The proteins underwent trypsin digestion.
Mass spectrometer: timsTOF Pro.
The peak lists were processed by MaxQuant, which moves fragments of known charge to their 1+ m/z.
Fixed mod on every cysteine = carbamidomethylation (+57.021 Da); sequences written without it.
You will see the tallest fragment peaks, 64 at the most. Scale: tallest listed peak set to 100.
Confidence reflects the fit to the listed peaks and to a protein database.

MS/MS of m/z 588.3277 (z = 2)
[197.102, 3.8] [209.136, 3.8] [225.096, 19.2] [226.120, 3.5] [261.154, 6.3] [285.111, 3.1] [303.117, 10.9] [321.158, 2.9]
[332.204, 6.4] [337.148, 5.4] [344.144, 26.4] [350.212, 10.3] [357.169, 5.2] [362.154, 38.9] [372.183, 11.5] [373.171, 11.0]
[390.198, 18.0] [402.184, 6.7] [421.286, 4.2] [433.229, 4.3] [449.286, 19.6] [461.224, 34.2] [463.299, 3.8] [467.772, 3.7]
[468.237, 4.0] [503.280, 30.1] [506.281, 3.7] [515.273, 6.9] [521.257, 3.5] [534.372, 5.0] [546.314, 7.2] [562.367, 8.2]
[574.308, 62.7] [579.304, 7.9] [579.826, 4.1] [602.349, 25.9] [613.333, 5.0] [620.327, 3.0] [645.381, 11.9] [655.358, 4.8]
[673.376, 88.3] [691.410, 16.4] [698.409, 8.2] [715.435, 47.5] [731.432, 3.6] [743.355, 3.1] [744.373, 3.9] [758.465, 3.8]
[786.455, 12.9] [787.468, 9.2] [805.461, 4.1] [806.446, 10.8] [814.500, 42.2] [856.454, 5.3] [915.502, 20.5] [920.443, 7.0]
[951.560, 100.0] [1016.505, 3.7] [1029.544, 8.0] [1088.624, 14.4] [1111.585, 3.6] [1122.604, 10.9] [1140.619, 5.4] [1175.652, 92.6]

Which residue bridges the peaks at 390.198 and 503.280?
Gap of 113.082 observed, consistent with residue mass 113.084 for leucine or isoleucine (L/I).

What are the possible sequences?
SHHVLVIENK 0.99

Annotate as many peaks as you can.
| m/z | ion |
|---|---|
| 197.102 | a2 |
| 225.096 | b2 |
| 261.154 | y2 |
| 344.144 | b3-18 |
| 362.154 | b3 |
| 372.183 | y3-18 |
| 373.171 | y3-17 |
| 390.198 | y3 |
| 433.229 | a4 |
| 449.286 | HVLV internal |
| 461.224 | b4 |
| 467.772 | y8-17^2 |
| 503.280 | y4 |
| 515.273 | b9^2 |
| 546.314 | a5 |
| 574.308 | b5 |
| 602.349 | y5 |
| 645.381 | a6 |
| 655.358 | b6-18 |
| 673.376 | b6 |
| 698.409 | y6-17 |
| 715.435 | y6 |
| 758.465 | a7 |
| 786.455 | b7 |
| 814.500 | y7 |
| 915.502 | b8 |
| 951.560 | y8 |
| 1029.544 | b9 |
| 1088.624 | y9 |
| 1175.652 | p |

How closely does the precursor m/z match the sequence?
The theoretical m/z is 588.3302, which gives an error of -4.3 ppm.

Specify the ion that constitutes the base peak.
The ion y8 gives the peak at m/z 951.560; it corresponds to the last 8 residues (HVLVIENK), charge 1+.

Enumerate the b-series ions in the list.
b2, b3, b4, b5, b6, b7, b8 and b9.

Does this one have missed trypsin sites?
Missed cleavages: none.